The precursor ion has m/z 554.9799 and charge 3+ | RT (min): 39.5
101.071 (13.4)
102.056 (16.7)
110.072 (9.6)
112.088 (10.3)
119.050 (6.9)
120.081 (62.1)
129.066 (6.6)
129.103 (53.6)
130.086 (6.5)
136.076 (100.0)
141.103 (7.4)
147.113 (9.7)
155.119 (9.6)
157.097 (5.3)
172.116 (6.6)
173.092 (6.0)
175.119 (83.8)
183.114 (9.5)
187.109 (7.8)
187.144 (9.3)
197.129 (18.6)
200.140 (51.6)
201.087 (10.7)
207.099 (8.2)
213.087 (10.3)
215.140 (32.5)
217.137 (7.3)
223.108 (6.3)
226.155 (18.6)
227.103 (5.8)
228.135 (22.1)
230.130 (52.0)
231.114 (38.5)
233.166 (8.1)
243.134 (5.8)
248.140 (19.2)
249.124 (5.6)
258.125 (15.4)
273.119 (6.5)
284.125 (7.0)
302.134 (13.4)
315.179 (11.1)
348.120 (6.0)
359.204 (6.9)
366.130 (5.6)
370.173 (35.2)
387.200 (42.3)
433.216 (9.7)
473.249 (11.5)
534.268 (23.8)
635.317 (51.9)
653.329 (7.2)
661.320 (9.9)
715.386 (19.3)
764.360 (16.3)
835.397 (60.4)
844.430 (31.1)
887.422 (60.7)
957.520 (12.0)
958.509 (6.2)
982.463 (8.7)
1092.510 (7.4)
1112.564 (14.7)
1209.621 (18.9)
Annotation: y1 +R (175.12) | y4 +GSN (433.22) | y6 +VE (661.32) | y8 +PE (887.42) | y10 +PK (1112.56) | y11 +P (1209.62) | b2 +NI (228.14) | y5-NH3(2+) (273.12) | a2 (200.14) | Imm-E (102.06) | Imm-R-NH3 (112.09)
ID: NILLPPKPEVEGSNR
Match probability: 0.99
PTMs: none
Molecular formula: C73H123N21O23
Theoretical neutral mass: 1661.9101 Da
Error: +4.7 ppm
Bond coverage: 7 of 14
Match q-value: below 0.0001
Measured neutral mass: 1661.918 Da
Residues whose order the peaks leave open: N1-I2, P6-K7, P8-E9, V10-E11, G12-N14
Probably mixed in: QFAETFPDR (2+), giving y3 (387.20) | y4 (534.27) | y5 (635.32) | y6 (764.36) | y7 (835.40) | y8 (982.46)

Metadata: Conditions of this sample: material: cell pellet. The protein sample was treated with trypsin for digestion. Instrument = Q Exactive.